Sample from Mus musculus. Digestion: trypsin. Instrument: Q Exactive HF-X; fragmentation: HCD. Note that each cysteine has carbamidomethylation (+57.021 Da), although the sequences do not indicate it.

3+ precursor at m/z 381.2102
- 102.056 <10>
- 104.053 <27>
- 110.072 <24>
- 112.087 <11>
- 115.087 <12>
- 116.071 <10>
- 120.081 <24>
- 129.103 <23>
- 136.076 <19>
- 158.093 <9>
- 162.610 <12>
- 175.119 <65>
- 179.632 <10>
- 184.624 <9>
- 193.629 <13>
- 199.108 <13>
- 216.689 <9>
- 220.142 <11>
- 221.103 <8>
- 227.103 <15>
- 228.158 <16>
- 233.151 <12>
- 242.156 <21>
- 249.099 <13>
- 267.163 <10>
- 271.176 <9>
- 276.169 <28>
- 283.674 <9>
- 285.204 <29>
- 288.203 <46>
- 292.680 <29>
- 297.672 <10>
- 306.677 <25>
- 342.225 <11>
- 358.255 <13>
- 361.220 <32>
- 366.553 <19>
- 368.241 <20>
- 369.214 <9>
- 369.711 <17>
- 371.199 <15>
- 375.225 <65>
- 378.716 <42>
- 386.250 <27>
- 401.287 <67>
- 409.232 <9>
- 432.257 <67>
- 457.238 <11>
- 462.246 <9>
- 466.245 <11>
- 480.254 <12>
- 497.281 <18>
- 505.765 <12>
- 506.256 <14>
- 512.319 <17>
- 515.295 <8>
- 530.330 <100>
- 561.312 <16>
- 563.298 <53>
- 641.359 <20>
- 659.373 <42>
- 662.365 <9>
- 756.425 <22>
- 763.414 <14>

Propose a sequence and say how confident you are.
IQHTVMASVR - very high

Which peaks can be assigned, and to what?
- Imm-M, 104.05
- Imm-H, 110.07
- Imm-R-NH3, 112.09
- y1-NH3, 158.09
- y1, 175.12
- y3, 361.22
- y4, 432.26
- b4-H2O, 462.25
- int(QHTV), 466.25
- b4, 480.25
- y9-H2O^2, 505.77
- y9-NH3^2, 506.26
- b5-H2O, 561.31
- y5, 563.30
- y6, 662.37
- y7, 763.41
Probably mixed in: RKTPEELLR [z=3] - b2 285.20, y2 288.20, b3 386.25, y3 401.29, y4 530.33, y5 659.37, y6 756.43